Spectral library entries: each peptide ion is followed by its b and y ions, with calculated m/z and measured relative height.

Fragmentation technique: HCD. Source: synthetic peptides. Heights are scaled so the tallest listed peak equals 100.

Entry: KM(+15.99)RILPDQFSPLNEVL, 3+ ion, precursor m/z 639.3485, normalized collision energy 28
mz[132.102]=10 y1
mz[231.170]=9 y2
mz[435.747]=1 b7++
mz[499.776]=2 b8++
mz[573.310]=6 b9++
mz[616.826]=27 b10++
mz[658.407]=4 b5
mz[665.353]=4 b11++
mz[721.895]=40 b12++
mz[778.916]=44 b13++
mz[843.438]=100 b14++
mz[870.487]=2 b7
mz[892.972]=12 b15++
mz[1145.614]=2 b9
mz[1232.646]=2 b10

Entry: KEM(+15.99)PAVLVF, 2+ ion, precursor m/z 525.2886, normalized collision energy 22
mz[166.086]=43 y1
mz[265.155]=22 y2
mz[336.673]=4 b6++
mz[378.239]=4 y3
mz[393.215]=30 b7++
mz[405.180]=3 b3
mz[442.749]=23 b8++
mz[573.270]=2 b5
mz[645.397]=2 y6
mz[672.339]=27 b6
mz[785.423]=100 b7
mz[884.491]=57 b8

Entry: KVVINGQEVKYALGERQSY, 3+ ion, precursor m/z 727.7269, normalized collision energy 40
mz[182.081]=29 y1
mz[228.171]=25 b2
mz[269.113]=7 y2
mz[327.239]=18 b3
mz[397.172]=7 y3
mz[440.323]=11 b4
mz[553.273]=29 y4
mz[682.315]=7 y5
mz[739.337]=68 y6
mz[814.407]=4 y14++
mz[852.421]=57 y7
mz[868.489]=14 b8
mz[923.458]=100 y8
mz[967.557]=11 b9
mz[1086.521]=89 y9
mz[1214.616]=43 y10
mz[1313.685]=18 y11
mz[1442.727]=4 y12

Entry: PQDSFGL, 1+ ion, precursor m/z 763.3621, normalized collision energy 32
mz[189.123]=3 y2
mz[226.119]=81 b2
mz[336.192]=8 y3
mz[341.146]=100 b3
mz[423.224]=2 y4
mz[428.178]=55 b4
mz[538.251]=2 y5
mz[575.246]=14 b5
mz[632.267]=5 b6
mz[666.309]=3 y6

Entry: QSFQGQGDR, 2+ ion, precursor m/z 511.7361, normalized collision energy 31
mz[175.119]=27 y1
mz[216.098]=10 b2
mz[290.146]=3 y2
mz[330.657]=3 y6++
mz[347.167]=26 y3
mz[363.166]=16 b3
mz[404.191]=2 y7++
mz[475.226]=13 y4
mz[532.247]=100 y5
mz[660.306]=33 y6
mz[807.374]=48 y7
mz[894.406]=20 y8